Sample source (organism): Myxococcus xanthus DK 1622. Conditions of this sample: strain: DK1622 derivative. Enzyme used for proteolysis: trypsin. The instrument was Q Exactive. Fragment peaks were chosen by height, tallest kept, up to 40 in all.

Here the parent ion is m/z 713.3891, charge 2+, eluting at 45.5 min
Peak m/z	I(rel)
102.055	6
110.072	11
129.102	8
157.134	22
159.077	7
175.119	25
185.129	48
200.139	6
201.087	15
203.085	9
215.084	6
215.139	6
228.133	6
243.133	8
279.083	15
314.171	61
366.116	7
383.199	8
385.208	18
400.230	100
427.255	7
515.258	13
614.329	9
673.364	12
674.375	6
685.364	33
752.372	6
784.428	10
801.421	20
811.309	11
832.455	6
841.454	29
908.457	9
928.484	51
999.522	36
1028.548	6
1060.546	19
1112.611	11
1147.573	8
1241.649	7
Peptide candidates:
1. IAELASGVAVDPQR [99%]
Modified residues: none; Theoretical neutral mass: 1424.7623 Da; Intensity explained: 75%; Bond coverage: 11 of 13
Assigned peaks: 400.230 -> y3, 314.171 -> b3, 928.484 -> y9, 185.129 -> b2, 999.522 -> y10, 685.364 -> y6, 841.454 -> y8, 175.119 -> y1, 157.134 -> a2, 385.208 -> internal AELA, 201.087 -> internal AE, 515.258 -> y4, 1112.611 -> y11, 784.428 -> y7, 614.329 -> y5, 243.133 -> internal EL, 159.077 -> internal AS, 1241.649 -> y12, 427.255 -> b4, 102.055 -> E immonium, 228.133 -> internal GVA, 215.139 -> internal EL-CO